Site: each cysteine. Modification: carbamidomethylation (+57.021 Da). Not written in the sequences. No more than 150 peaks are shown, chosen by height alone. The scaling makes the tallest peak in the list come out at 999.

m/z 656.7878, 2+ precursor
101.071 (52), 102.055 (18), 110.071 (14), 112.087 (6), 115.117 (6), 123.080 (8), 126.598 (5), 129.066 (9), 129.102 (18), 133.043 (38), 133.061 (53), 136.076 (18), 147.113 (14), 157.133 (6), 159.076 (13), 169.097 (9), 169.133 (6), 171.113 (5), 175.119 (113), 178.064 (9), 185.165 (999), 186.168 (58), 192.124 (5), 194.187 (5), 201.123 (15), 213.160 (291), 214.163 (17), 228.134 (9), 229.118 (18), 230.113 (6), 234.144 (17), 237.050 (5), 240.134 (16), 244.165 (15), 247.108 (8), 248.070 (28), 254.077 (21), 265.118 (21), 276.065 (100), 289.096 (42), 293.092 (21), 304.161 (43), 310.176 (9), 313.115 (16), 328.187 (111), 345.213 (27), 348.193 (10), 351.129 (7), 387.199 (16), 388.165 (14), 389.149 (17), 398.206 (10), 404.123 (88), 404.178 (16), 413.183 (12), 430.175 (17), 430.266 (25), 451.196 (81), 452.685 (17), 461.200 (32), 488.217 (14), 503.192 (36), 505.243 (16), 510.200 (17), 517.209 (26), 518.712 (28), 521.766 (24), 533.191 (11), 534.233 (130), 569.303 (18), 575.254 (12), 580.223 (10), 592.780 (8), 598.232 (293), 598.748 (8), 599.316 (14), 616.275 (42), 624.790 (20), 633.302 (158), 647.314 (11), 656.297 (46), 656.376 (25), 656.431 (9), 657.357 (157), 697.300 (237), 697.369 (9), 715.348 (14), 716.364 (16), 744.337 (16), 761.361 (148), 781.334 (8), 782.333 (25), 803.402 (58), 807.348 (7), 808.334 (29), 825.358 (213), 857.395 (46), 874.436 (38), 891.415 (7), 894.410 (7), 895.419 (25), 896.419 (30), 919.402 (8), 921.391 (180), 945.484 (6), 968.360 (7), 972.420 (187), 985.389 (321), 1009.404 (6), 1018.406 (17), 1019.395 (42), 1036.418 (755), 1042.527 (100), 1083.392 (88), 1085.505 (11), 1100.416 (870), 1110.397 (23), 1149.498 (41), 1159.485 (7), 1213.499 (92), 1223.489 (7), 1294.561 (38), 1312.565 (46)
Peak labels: 175.119 [y(1) +R]; 304.161 [y(2) +E]; 451.196 [y(3) +M(ox)]; 598.232 [y(4) +M(ox)]; 697.300 [y(5) +V]; 825.358 [y(6) +Q]; 413.183 [y(6)(2+)]; 985.389 [y(7) +C]; 1100.416 [y(8) +D]; 1213.499 [y(9) +I]; 213.160 [b(2) +VI]; 328.187 [b(3) +D]; 488.217 [b(4) +C]; 616.275 [b(5) +Q]; 715.348 [b(6) +V]; 387.199 [y(3)-CH4SO]; 534.233 [y(4)-CH4SO]; 580.223 [y(4)-H2O]; 633.302 [y(5)-CH4SO]; 761.361 [y(6)-CH4SO]; 807.348 [y(6)-H2O]; 808.334 [y(6)-NH3]; 404.178 [y(6)-H2O(2+)]; 921.391 [y(7)-CH4SO]; 968.360 [y(7)-NH3]; 1036.418 [y(8)-CH4SO]; 1083.392 [y(8)-NH3]; 1149.498 [y(9)-CH4SO]; 310.176 [b(3)-H2O]; 185.165 [a(2)]; 624.790 [parent-CH4SO(2+)]; 1312.565 [parent]; 201.123 [internal ID-CO]; 228.134 [internal QV]; 229.118 [internal ID]; 248.070 [internal DC-CO]; 276.065 [internal DC]; 289.096 [internal CQ]; 388.165 [internal CQV]; 389.149 [internal IDC]; 404.123 [internal DCQ]; 503.192 [internal DCQV]; 517.209 [internal IDCQ]; 101.071 [imm. Q]; 102.055 [imm. E]; 112.087 [imm. R-NH3]; 133.043 [imm. C(cam)]; 186.168 [a(2) M+1]; 214.163 [b(2) M+1]
Likeliest peptide: VIDCQVM(ox)M(ox)ER
Probability correct: 99%
Modifications: oxidation on M7 and oxidation on M8
Monoisotopic mass: 1311.5621 Da
Mass error: -0.8 ppm
Intensity explained: 79%
Cleavages seen: 9 of 9
Observed mass: 1311.561 Da
Order not fixed by the main ion series: none

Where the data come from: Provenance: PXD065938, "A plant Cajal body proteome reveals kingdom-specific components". Source species: Nicotiana benthamiana. Sample conditions: material: leaf nuclear fractions and isolated Cajal bodies; extract: fluorescence-activated sorted nuclei and particles, crosslink reversed; method: label-free, Orbitrap Exploris 480, top20 HCD; pooled peak list. Protein cleavage by trypsin. These are deconvoluted peaks, so an ion of higher charge, the precursor included, can appear at its 1+ m/z.